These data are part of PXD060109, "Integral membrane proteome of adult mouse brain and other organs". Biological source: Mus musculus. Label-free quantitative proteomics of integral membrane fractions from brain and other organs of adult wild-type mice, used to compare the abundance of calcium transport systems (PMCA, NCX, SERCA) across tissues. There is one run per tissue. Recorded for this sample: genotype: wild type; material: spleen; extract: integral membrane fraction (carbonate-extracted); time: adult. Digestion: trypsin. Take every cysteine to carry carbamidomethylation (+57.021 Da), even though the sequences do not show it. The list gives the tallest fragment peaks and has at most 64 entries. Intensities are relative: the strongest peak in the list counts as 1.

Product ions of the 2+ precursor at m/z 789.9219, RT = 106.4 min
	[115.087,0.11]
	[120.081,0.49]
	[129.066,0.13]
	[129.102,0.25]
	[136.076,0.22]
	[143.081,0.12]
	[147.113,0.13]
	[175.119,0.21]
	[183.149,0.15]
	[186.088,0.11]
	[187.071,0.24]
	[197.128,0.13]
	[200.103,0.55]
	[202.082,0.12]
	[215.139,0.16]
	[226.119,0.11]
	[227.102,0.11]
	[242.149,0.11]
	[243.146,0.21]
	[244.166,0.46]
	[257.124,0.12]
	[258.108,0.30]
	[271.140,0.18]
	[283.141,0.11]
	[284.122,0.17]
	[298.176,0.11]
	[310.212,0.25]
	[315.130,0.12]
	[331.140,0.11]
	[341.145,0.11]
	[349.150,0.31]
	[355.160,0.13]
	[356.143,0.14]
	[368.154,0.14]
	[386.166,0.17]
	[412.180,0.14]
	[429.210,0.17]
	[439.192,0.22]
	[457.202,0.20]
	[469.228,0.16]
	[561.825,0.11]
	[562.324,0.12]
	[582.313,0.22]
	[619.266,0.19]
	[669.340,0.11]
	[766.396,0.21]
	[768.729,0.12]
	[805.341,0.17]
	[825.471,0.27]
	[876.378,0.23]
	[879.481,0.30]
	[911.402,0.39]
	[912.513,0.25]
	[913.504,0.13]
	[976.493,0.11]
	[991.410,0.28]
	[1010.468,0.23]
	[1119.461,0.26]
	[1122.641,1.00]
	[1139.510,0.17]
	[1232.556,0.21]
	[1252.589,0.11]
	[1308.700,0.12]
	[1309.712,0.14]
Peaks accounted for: a2 = 115.087, y1-H2O = 129.102, b2 = 143.081, y1 = 147.113, int. GAG = 186.088, b3 = 200.103, a4 = 243.146, y2 = 244.166, int. AGAG = 257.124, int. AGE = 258.108, b4 = 271.140, int. GEP = 284.122, int. PLS = 298.176, int. GAGE = 315.130, int. AGEP = 355.160, int. PEE = 356.143, a6 = 429.210, b6-H2O = 439.192, b6 = 457.202, int. PEEL = 469.228, y10^2 = 561.825, y10^2 isotope = 562.324, int. PEELL = 582.313, y7 = 825.471, y10 = 1122.641, y12 = 1308.700, y12 isotope = 1309.712
Match: AAGAGEPLSPEELLPK, 99%
Chemical formula: C70H115N17O24 | Monoisotopic mass: 1577.8301 Da | Mass error: -0.5 ppm | Share of listed intensity explained: 46% | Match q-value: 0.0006 | Protein's organism: Mus musculus | Neutral mass: 1577.829 Da | Specificity: one end was not made by the enzyme | Residues the ladder does not order: G5-E6, P7-S9, P10-L14